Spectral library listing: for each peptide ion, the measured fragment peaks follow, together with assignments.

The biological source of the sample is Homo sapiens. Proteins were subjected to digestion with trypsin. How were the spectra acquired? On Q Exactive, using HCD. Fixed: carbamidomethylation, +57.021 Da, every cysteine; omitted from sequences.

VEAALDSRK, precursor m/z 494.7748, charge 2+
102.06(77)[imm. E] 110.07(41) 115.09(41)[int AA-CO] 127.09(59) 129.10(157)[y1-H2O]
130.09(47)[y1-NH3] 138.05(713) 143.08(30)[int AA] 147.11(64)[y1] 155.08(135)
173.09(18)[int EA-CO] 183.11(34) 186.12(18) 201.09(16)[int EA] 201.12(633)[a2]
202.05(168) 204.13(64) 209.18(18) 219.08(60) 229.12(606)[b2]
262.15(105) 269.12(17) 272.12(19)[int EAA] 291.17(108) 300.15(231)[b3]
309.68(54)[y5++] 333.12(59) 343.20(17)[a4] 345.20(73)[y6++] 371.19(64)[b4]
374.20(46) 377.18(18) 380.72(197)[y7++] 390.25(395)[y3] 427.18(40)
430.70(84) 436.23(156)[y8-H2O++] 438.20(78) 445.24(69)[y8++] 462.70(104)
480.15(18) 485.75(16) 488.24(15)[y4-NH3] 490.26(17) 505.27(262)[y4]
561.30(67) 575.24(19) 614.32(31) 618.36(324)[y5] 632.33(188)
639.24(54) 656.27(38) 689.29(39) 689.39(360)[y6] 706.31(283)
742.31(18) 742.42(28)[y7-H2O] 743.40(38)[y7-NH3] 752.30(19) 753.28(58)
760.43(999)[y7] 770.31(304) 871.46(51)[y8-H2O] 889.47(266)[y8]
Match probability: 99%

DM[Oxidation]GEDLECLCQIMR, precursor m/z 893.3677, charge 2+
101.07(64)[imm. Q] 120.08(107) 129.10(96) 136.08(334) 158.09(77)[y1-NH3]
171.08(71) 175.12(482)[y1] 182.04(344) 199.07(115)[b2-CH4SO] 201.12(85)
223.34(143) 223.36(126) 229.12(108) 241.08(63) 246.04(80)
249.16(85) 263.07(233)[b2] 306.16(170)[y2] 311.14(73) 318.12(68)
320.09(137)[b3] 335.15(191) 337.14(139) 419.24(82)[y3] 449.13(93)[b4]
489.24(79) 506.27(201) 547.30(125)[y4] 564.16(72)[b5] 577.22(77)
592.25(72) 593.30(356) 613.24(67)[b6-CH4SO] 691.32(138) 692.37(426)
707.33(328)[y5] 763.36(66) 764.36(337) 772.85(78) 791.44(310)
802.39(73) 820.41(182)[y6] 829.43(85) 849.46(91) 875.39(999)
876.38(468) 920.48(498) 958.42(119) 977.52(69) 980.44(542)[y7]
996.53(80) 1019.55(404) 1071.51(363) 1091.48(61)[y8-H2O] 1109.49(507)[y8]
1111.51(63) 1118.62(95) 1182.59(76) 1222.57(214)[y9] 1337.60(289)[y10]
1381.63(105) 1399.65(112) 1523.66(262)[y12] 1562.71(68)
Match probability: 99%

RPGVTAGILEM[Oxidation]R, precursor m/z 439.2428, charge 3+
102.06(58)[imm. E] 110.07(999) 120.08(487) 129.10(214) 130.09(64)
131.08(135) 136.08(89) 143.12(154) 147.11(77) 158.09(61)[y1-NH3]
159.08(96) 164.12(70) 166.06(285) 175.12(285)[y1] 209.14(129)
220.11(177) 225.10(75) 237.13(297)[b2-NH3] 247.15(62)[b5-H2O++] 249.10(58)
258.16(188)[y2-CH4SO] 271.64(119) 274.10(260) 280.65(233) 282.64(88)[y4++]
320.18(55)[b7++] 322.15(135)[y2] 322.19(87) 345.18(122) 354.18(92)
382.26(58)[a4] 387.20(270)[y3-CH4SO] 400.20(158) 406.20(206) 410.25(77)[b4]
411.16(100) 423.23(390) 433.22(53) 451.20(291)[y3] 461.23(53)
492.22(56) 493.29(150)[b5-H2O] 496.75(58) 500.28(486)[y4-CH4SO] 510.23(184)
511.30(144)[b5] 540.26(107) 542.28(73) 554.34(105)[a6] 560.29(431)
564.28(425)[y4] 582.33(88)[b6] 609.30(68) 611.36(151)[a7] 613.37(53)[y5-CH4SO]
639.36(819)[b7] 657.30(78) 670.39(192)[y6-CH4SO] 707.36(357) 724.44(259)[a8]
734.38(83)[y6] 752.44(227)[b8] 806.43(91) 921.45(139)
Match probability: 99%